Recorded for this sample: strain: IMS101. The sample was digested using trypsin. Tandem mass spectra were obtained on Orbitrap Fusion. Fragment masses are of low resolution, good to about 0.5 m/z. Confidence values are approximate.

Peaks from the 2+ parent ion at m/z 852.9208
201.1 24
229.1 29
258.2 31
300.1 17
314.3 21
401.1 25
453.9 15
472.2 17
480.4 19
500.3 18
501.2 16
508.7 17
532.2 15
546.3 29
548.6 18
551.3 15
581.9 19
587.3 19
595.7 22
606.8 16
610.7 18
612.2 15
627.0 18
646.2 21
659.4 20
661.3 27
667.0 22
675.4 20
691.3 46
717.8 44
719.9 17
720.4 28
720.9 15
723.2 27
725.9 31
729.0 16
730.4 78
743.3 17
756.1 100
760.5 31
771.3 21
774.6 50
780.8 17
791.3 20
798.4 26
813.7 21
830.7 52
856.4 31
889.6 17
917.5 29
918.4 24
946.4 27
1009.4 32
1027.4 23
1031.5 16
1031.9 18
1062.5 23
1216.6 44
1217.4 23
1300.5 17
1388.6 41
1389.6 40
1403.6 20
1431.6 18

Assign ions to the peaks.
b5 = 691.3, b10 = 1216.6, y12 = 1388.6, y12 isotope = 1389.6, y2-NH3 = 258.2, y8 or b7 = 917.5, b10 isotope = 1217.4, b6-NH3 = 771.3, b11++ = 659.4, y6 = 675.4, y5-NH3 = 587.3, b2-NH3 = 300.1, y4-NH3 = 472.2, b11-NH3 = 1300.5

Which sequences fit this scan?
C[Carbamidomethyl]RPYNPELADTIQK (very strong)